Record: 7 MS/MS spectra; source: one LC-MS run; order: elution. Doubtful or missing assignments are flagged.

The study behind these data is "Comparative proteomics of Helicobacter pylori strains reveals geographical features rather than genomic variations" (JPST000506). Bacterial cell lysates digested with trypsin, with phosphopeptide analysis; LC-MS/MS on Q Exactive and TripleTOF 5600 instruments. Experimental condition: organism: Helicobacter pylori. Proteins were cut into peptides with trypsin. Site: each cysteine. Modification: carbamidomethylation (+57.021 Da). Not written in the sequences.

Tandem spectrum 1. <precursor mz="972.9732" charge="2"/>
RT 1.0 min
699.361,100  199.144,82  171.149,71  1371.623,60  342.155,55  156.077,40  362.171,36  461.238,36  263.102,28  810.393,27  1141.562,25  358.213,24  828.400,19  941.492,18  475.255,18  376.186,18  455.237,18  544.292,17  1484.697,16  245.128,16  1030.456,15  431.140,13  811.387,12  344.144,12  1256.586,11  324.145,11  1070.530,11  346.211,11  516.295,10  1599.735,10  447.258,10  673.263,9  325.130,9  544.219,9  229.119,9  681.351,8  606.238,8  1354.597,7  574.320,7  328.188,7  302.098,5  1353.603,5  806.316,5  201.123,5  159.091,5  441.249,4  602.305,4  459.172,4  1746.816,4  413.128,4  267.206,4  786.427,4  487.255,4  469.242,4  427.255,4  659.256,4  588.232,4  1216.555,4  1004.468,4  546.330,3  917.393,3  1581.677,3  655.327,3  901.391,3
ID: VVFDLN(deam)DAEIEPFLWH (confident, 99%)
Precursor mass error: +0.7 ppm
Precursor neutral mass: 1943.932 Da
Peak assignments: 156.077 is y(1); 159.091 is immonium W; 171.149 is a(2); 199.144 is b(2); 201.123 is int DL-CO; 229.119 is int DL; 245.128 is int PF; 263.102 is int FD; 302.098 is int N(deam)DA; 324.145 is y(2)-H2O; 342.155 is y(2); 344.144 is int DLN(deam); 346.211 is b(3); 358.213 is int PFL; 362.171 is int VFD; 376.186 is int FDL; 431.140 is int N(deam)DAE; 455.237 is y(3); 459.172 is int DLN(deam)D; 461.238 is b(4); 475.255 is int VFDL; 487.255 is int IEPF; 544.292 is int PFLW; 546.330 is a(5); 574.320 is b(5); 602.305 is y(4); 699.361 is y(5); 810.393 is y(6)-H2O; 828.400 is y(6); 941.492 is y(7); 1004.468 is b(9); 1070.530 is y(8); 1141.562 is y(9); 1256.586 is y(10); 1353.603 is y(11)-H2O; 1354.597 is y(11)-NH3; 1371.623 is y(11); 1484.697 is y(12); 1599.735 is y(13); 1746.816 is y(14)

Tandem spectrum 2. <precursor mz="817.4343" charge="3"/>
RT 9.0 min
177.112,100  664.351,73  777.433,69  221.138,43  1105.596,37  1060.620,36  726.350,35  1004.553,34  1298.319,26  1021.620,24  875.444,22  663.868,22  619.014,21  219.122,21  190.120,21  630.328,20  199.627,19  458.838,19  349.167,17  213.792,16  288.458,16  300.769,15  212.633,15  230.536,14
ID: SLKN(deam)TTQSLEEITNIITTIDSK (possible, 40%); else SLKNTTQ(deam)SLEEITNIITTIDSK (unlikely, 10%); else SLKNTTQSLEEITNIITTIDSK selected as M+1 (unlikely, 5%)
Precursor neutral mass: 2449.281 Da
Peak assignments, assuming the first: 349.167 is y(3); 664.351 is y(6); 777.433 is y(7); 1004.553 is y(9); 1105.596 is y(10)

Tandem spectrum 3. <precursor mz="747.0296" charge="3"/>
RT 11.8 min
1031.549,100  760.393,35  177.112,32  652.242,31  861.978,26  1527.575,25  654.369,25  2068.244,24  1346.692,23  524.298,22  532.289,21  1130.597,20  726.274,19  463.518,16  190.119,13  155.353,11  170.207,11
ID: CSFEQIQSEVSAILDFTHK (probable, 90%)
Precursor mass error: +1.9 ppm
Precursor neutral mass: 2238.067 Da
Peptide ends: one end was not made by the enzyme
Peak assignments: 532.289 is y(4); 652.242 is b(5); 760.393 is y(6); 1031.549 is y(9); 1346.692 is y(12)

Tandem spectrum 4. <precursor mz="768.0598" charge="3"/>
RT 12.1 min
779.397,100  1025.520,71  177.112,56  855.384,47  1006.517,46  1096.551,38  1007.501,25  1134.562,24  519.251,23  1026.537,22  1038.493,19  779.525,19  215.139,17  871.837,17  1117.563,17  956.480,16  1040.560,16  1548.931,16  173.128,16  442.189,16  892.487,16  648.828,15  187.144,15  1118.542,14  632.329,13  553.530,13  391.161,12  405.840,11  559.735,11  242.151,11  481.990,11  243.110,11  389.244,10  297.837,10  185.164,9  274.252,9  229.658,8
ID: APTNEDLNVTLQNIFNEIEK (probable, 90%)
Precursor mass error: +3.8 ppm
Precursor neutral mass: 2301.158 Da
Peptide ends: one end was not made by the enzyme
Peak assignments: 242.151 is a(3); 389.244 is y(3); 391.161 is int FNE; 632.329 is y(5); 779.397 is y(6); 855.384 is b(8); 892.487 is y(7); 1006.517 is y(8); 1038.493 is b(10)-NH3; 1117.563 is y(9)-NH3; 1134.562 is y(9)

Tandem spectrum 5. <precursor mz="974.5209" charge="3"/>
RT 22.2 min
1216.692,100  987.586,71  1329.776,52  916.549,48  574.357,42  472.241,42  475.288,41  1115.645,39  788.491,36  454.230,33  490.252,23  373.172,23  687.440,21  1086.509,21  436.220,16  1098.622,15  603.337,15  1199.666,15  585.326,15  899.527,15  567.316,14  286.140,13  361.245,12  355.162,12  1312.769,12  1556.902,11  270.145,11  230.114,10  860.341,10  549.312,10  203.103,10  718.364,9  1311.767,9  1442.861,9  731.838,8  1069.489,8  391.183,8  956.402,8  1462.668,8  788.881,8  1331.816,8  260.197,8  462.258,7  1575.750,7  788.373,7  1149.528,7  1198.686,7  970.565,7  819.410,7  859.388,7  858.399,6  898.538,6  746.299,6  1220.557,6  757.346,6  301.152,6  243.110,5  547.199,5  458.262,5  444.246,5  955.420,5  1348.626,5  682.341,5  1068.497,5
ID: TTTSVIDTTNDAQNLLTQAQTIINTLK selected as M+3 (confident, 98%)
Precursor neutral mass: 2920.541 Da (M+3 peak)
Peak assignments: 203.103 is b(2); 260.197 is y(2); 286.140 is b(3)-H2O; 301.152 is int TQA; 361.245 is y(3); 373.172 is b(4)-H2O; 391.183 is b(4); 458.262 is y(4)-NH3; 462.258 is a(5); 472.241 is b(5)-H2O; 475.288 is y(4); 490.252 is b(5); 585.326 is b(6)-H2O; 603.337 is b(6); 718.364 is b(7); 819.410 is b(8); 1149.528 is b(11); 1220.557 is b(12); 1348.626 is b(13); 1462.668 is b(14); 1575.750 is b(15)

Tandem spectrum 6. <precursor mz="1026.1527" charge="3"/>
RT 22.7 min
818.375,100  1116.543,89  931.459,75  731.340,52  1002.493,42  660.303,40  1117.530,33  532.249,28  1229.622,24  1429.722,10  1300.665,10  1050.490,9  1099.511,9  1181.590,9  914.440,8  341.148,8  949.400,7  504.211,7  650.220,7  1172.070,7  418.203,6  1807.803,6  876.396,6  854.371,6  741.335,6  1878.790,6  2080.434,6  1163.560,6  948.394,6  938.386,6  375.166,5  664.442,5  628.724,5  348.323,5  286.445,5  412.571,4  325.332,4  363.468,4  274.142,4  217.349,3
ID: AESAYAFNTLIASCM(ox)EALNALSAQNNER selected as M+1 (probable, 90%)
Precursor neutral mass: 3075.436 Da (M+1 peak)
Peak assignments: 341.148 is b(4)-H2O; 418.203 is y(3); 504.211 is b(5)-H2O; 532.249 is y(4); 660.303 is y(5); 731.340 is y(6); 818.375 is y(7); 854.371 is b(8); 914.440 is y(8)-NH3; 931.459 is y(8); 938.386 is b(9)-NH3; 1002.493 is y(9); 1050.490 is b(10)-H2O; 1099.511 is y(10)-NH3; 1116.543 is y(10); 1163.560 is b(11)-H2O; 1181.590 is b(11); 1229.622 is y(11); 1300.665 is y(12); 1429.722 is y(13)

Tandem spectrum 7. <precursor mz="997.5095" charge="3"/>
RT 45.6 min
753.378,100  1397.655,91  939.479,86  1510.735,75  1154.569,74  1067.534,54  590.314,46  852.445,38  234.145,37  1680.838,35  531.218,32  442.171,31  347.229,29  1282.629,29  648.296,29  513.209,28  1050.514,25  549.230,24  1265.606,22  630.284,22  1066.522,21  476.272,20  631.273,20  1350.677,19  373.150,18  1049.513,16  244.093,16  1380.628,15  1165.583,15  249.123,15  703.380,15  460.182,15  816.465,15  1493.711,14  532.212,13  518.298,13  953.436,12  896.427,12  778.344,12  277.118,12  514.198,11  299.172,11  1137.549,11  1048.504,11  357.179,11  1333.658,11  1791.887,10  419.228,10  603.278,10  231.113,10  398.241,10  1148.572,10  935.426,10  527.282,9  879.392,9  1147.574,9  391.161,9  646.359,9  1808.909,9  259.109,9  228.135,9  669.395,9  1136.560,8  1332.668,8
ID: EFNSAVFTGLVQGIIDQSQ(deam)SVYKELSK selected as M+2 (unlikely, 30%); else EFNSAVFTGLVQGIIDQ(deam)SQSVYKELSK selected as M+2 (unlikely, 25%); else EFNSAVFTGLVQGIIDQSQSVYKELSK selected as M+3 (unlikely, 20%); else EFNSAVFTGLVQGIIDQSQSVYNELTK selected as M+3 (unlikely, 10%)
Precursor neutral mass: 2989.507 Da (M+2 peak)
Peak assignments, assuming the first: 234.145 is y(2); 249.123 is a(2); 259.109 is b(2)-H2O; 277.118 is b(2); 299.172 is int QGI; 347.229 is y(3); 357.179 is int IDQ; 373.150 is b(3)-H2O; 391.161 is b(3); 398.241 is int GLVQ; 419.228 is int AVFT; 460.182 is b(4)-H2O; 476.272 is y(4); 531.218 is b(5)-H2O; 549.230 is b(5); 630.284 is b(6)-H2O; 631.273 is b(6)-NH3; 648.296 is b(6); 778.344 is b(7)-NH3; 879.392 is b(8)-NH3; 935.426 is b(9)-H2O; 953.436 is b(9); 1048.504 is b(10)-H2O; 1049.513 is b(10)-H2O isotope; 1050.514 is b(10)-H2O 2nd isotope; 1066.522 is b(10); 1067.534 is b(10) isotope; 1147.574 is b(11)-H2O; 1148.572 is b(11)-NH3; 1165.583 is b(11); 1332.668 is b(13)-H2O; 1350.677 is b(13)